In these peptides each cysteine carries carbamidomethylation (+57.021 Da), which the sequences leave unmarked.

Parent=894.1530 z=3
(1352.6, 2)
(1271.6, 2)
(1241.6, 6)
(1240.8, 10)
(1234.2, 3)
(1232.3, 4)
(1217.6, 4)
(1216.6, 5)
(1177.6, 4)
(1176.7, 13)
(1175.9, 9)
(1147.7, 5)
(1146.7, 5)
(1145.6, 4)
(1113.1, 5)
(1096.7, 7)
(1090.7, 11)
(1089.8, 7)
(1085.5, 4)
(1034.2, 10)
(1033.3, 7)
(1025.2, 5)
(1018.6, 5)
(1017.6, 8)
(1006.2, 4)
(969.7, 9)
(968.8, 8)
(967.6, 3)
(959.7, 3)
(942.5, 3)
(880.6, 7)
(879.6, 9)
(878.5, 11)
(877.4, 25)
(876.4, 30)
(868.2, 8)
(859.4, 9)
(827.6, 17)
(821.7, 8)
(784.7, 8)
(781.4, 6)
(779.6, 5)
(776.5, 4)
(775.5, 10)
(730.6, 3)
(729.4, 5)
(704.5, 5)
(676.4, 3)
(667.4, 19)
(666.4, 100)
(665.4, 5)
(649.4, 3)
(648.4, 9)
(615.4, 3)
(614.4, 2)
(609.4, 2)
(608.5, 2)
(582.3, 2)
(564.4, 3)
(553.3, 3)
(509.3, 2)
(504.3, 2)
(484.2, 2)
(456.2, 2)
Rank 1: SLEGDLEDLK(+8)DQIAQLEASLAAAK(+8)K(+8) - 99%
Mods: a heavy SILAC label on K10, a heavy SILAC label on K24 and a heavy SILAC label on K25; Monoisotopic mass: 2679.4393 Da; Precursor mass error: -0.8 ppm; Cleavages seen: 13 of 24; From protein: Lamin-B1 (LMNB1, P20700)
What each peak is: 484.2 -> b5-H2O, 504.3 -> y5, 615.4 -> b6, 665.4 -> y13^2, 676.4 -> b12^2, 704.5 -> y7, 729.4 -> y14^2, 775.5 -> y8, 776.5 -> y8 isotope, 784.7 -> y22^3, 827.6 -> y23^3, 859.4 -> b8, 1017.6 -> y10, 1018.6 -> y10 isotope, 1145.6 -> y11, 1147.7 -> y21^2, 1216.6 -> y12, 1217.6 -> y12 isotope, 1240.8 -> y23^2

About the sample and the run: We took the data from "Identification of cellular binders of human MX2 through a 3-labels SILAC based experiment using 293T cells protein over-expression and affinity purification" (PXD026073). Taxonomy: Homo sapiens. Sample conditions: strain: 293T; material: cell lysate; extract: streptavidin affinity purification. Digestion enzyme: trypsin. The instrument in this experiment was LTQ Orbitrap Velos. Fragments were measured at unit resolution, so match them within 0.5 m/z.